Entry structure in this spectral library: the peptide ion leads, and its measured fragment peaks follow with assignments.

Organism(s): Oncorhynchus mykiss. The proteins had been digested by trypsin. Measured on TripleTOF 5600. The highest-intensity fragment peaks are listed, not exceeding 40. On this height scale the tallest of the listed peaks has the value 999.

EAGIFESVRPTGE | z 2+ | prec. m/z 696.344
201.088	33 b2
212.102	84
239.149	18
240.096	39 b3-H2O
249.126	27
258.110	131 b3
272.175	18
277.116	39
325.189	173
343.199	114 a4
346.131	18
353.182	95 b4-H2O
371.191	49 b4
391.197	25
403.180	105 y4
490.262	15
500.250	30 b5-H2O
511.260	18 y9 2+
542.256	21 y5-NH3
559.288	122 y5
619.315	57
658.358	71 y6
659.338	21
687.338	21 precursor-H2O 2+
716.341	16
727.381	24 y7-H2O
745.384	395 y7
786.412	64
856.421	42 y8-H2O
874.424	499 y8
887.456	62
892.444	24
971.482	27 b9-H2O
985.483	36
989.506	45 b9
1003.465	27 y9-H2O
1004.503	18
1021.495	999 y9
1134.594	54 y10
1191.605	123 y11
Assignment confidence: very strong, 99%

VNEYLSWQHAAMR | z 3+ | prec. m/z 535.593
205.097	140
214.118	119 b2
216.096	119
244.091	75
281.048	92
343.162	80 b3
377.199	94 y3
394.211	102
407.152	75 int. NEY
443.193	70
448.230	183 y4
458.294	288
461.206	145
489.210	85
493.733	236 y8 2+
506.297	71
585.288	367 y5
658.409	390
678.376	130
679.383	270
696.321	219 y11 2+
713.343	278 y6
757.478	211
765.405	372
766.410	999
844.514	206
865.484	202
899.420	92
899.424	173 y7
921.510	86
922.513	307
941.576	189
986.463	443 y8
1069.587	192
1099.530	227
1099.534	178 y9
1158.670	102
1262.607	135 y10
1296.717	87
1505.675	135 y12
Assignment confidence: very strong, 99%

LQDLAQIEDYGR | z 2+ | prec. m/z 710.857
200.109	69
214.154	59 a2
215.108	59
227.073	59
227.109	59
229.141	60
232.137	88 y2
242.154	418 b2
244.098	88
300.156	88 int. DLA
340.146	88 b3-NH3
357.176	476 b3
395.203	356 y3
428.220	117
442.276	59
510.234	176 y4
538.328	60
639.272	239 y5
651.294	60
669.359	117 b6
704.269	59
752.349	449 y6
762.319	59
779.307	59
845.368	59
862.418	177 y7-H2O
863.393	179 y7-NH3
880.416	688 y7
919.459	60
934.442	89 y8-NH3
951.461	999 y8
952.034	59
952.449	89
952.503	59
978.950	59
1047.532	60
1064.534	298 y9
1064.609	59
1065.503	89
1179.576	981 y10
Assignment confidence: very strong, 99%

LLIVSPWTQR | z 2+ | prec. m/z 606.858
207.031	15
213.162	65
221.090	15
227.175	347 b2
256.137	15
270.175	15
284.144	55
300.193	30
303.172	20 y2
314.214	25
326.247	20
340.260	126 b3
367.171	20
387.695	30 y6 2+
404.232	33 y3
409.280	15
413.275	45 int. LIVS
427.286	20
435.197	18
439.324	20 b4
498.368	15
573.263	20 y4-NH3
590.323	30
614.305	15
670.319	35 y5-NH3
687.349	372 y5
688.338	35
688.390	20
756.385	35 y6-H2O
757.359	45 y6-NH3
774.382	963 y6
775.402	92
829.438	35
855.426	26 y7-H2O
873.455	999 y7
966.378	20
986.534	460 y8
999.523	15
1099.619	40 y9
1125.549	20
Assignment confidence: very strong, 99%